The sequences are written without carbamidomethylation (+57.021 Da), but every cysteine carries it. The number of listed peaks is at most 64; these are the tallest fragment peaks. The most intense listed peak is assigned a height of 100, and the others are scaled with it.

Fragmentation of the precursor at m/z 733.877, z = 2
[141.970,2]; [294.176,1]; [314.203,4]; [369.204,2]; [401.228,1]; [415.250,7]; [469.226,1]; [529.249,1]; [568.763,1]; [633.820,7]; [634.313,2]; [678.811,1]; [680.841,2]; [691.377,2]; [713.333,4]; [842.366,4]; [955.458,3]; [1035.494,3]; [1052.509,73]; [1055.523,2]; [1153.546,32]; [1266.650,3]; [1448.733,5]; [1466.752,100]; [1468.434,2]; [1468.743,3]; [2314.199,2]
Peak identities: p+ (1466.752), y9+ (1052.509), y10+ (1153.546), y11++ (633.820), b4+ (415.250), b3+ (314.203), y7+ (842.366), y6+ (713.333), y8+ (955.458), y9-NH3+ (1035.494), y11+ (1266.650), y3+ (369.204), y8-H2O++ (469.226), y10-NH3++ (568.763)
Proposed peptides:
1) SLITPLEESQHGR - 99%
Formula: C62H103N19O22 | Share of listed intensity explained: 91% | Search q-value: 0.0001 | Protein's organism: Periconia digitata | Neutral mass: 1465.739 Da

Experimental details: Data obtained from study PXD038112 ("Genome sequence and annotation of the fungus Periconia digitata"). Taxon: Periconia digitata. Protein digestion was performed with trypsin. Measured on timsTOF Pro.